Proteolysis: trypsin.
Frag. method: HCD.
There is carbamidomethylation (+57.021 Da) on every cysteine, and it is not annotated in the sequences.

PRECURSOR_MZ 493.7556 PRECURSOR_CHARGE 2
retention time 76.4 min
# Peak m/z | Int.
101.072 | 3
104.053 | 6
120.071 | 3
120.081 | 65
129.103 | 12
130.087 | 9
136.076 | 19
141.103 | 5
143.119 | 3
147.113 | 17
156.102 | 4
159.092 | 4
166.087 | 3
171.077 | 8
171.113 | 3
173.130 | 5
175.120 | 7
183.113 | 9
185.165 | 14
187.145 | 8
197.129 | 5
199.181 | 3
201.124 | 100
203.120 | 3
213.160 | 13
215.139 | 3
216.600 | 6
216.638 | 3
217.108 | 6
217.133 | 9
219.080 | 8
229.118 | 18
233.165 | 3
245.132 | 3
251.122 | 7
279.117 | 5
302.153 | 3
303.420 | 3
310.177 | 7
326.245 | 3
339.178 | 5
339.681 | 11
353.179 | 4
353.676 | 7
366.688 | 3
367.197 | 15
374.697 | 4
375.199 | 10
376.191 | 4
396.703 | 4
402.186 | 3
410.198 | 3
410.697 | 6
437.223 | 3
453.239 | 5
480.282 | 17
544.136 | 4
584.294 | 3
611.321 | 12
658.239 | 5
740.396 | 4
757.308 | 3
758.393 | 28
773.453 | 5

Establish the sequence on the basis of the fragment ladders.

A precursor at m/z 493.7556 with charge 2+ means a neutral mass of 985.497 Da.

y series from the C-terminal end, starting value H2O + H+ (19.018):
y1 147.113: +128.095 = K
y2 310.177: +163.064 = Y
y3 367.197: +57.020 = G
y4 480.282: +113.085 = L/I
y5 611.321: +131.039 = M
y6 758.393: +147.072 = F
The gap from the last y ion to the whole peptide (MH+) is 228.11, which corresponds to a gap (could be D + L/I, or E + V, or M + P, in either order)

From a start of one proton (1.007), the b ions read from the N-terminal end:
b2 229.118: +228.111 = a gap (could be D + L/I, or E + V, or M + P, in either order)
b3 376.191: +147.073 = F

Putting the steps together: [gap 228.111]FMLGYK. This is not a full sequence. Read L as L or I.

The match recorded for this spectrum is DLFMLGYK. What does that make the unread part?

Gap 228.111 -> DL (228.111)
The peptide's calculated mass is 985.494 Da.

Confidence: 0.99
Fragment ions: y1 (147.113), y2 (310.177), y3 (367.197), y4 (480.282), y5 (611.321), y6 (758.393), b2 (229.118), b3 (376.191), y1-H2O (129.103), y1-NH3 (130.087), a2 (201.124), LG-CO internal (143.119), LG internal (171.113), ML internal (245.132), FM-CO internal (251.122), FM internal (279.117), MLG internal (302.153), immonium M (104.053), immonium F (120.081), immonium Y (136.076)